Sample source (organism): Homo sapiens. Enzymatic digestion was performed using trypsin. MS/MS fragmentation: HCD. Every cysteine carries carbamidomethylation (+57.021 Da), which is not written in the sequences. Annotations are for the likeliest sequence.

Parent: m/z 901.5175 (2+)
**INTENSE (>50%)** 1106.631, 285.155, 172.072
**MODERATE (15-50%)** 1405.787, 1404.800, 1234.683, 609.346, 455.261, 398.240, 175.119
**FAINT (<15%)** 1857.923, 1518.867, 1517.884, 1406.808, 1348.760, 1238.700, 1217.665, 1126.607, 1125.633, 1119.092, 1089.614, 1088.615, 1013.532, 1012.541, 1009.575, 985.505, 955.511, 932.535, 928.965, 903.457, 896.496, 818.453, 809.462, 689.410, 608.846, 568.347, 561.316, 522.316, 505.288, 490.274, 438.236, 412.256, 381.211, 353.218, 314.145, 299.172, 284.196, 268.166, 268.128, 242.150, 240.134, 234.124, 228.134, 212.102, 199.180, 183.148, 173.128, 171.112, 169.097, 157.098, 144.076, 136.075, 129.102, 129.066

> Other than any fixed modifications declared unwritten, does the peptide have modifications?
Yes. What should be reported: carbamylation on the N-terminus.

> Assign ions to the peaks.
- 144.076: a1
- 171.112: int(LG)
- 172.072: b1
- 175.119: y1
- 242.150: int(LQ)
- 268.128: b2-NH3
- 284.196: int(LLG)
- 285.155: b2
- 299.172: int(GLQ)
- 381.211: b3-NH3
- 398.240: b3
- 412.256: int(LGLQ)
- 438.236: b4-NH3
- 455.261: b4
- 505.288: y9++
- 522.316: y4
- 568.347: b5
- 608.846: y11-H2O++
- 609.346: y5
- 809.462: y7
- 896.496: y8
- 1009.575: y9
- 1088.615: y10-H2O
- 1089.614: y10-NH3
- 1106.631: y10
- 1217.665: y11-NH3
- 1234.683: y11
- 1404.800: y13
- 1517.884: y14

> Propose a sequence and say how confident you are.
[Carbamyl]-QLLGLQPISTVSPLHR 0.99

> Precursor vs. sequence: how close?
Referenced to the computed m/z of 901.5178, the error is -0.3 ppm.

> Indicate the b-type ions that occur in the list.
b1, b2, b3, b4 and b5.